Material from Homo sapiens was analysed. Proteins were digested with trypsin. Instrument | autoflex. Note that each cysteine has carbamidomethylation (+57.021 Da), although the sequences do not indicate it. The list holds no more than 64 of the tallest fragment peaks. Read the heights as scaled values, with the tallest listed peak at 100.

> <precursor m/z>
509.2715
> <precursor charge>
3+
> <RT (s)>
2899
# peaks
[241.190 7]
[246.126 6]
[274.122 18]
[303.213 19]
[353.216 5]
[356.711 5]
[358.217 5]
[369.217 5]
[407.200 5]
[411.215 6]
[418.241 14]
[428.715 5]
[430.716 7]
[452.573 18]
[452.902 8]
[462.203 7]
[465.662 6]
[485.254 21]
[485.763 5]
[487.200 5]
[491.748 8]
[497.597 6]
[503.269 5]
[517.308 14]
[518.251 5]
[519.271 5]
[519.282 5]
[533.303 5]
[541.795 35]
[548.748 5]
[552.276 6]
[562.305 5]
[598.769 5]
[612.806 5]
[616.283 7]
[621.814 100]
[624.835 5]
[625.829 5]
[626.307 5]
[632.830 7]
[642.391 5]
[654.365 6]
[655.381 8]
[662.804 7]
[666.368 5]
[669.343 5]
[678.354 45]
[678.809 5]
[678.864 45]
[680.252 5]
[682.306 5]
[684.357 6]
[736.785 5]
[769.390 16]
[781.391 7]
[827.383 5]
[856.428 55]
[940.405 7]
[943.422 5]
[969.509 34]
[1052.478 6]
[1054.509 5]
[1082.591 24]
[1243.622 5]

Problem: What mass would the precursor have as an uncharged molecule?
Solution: 1524.793 Da, from (m/z − 1.00728) × 3.

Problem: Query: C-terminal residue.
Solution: R, arginine.

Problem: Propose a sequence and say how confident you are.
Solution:
#1 GLLCLLSDHVDKR, 0.99

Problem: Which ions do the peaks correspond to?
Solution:
246.13  int. LC-CO
274.12  int. LC
303.21  y2
418.24  y3
428.72  y7++
452.57  y11+++
485.25  y8++
503.27  precursor-H2O+++
517.31  y4
541.80  y9++
612.81  y10-H2O++
621.81  y10++
654.37  y5
669.34  y11-H2O++
678.35  y11++
769.39  y6
856.43  y7
969.51  y8
1082.59  y9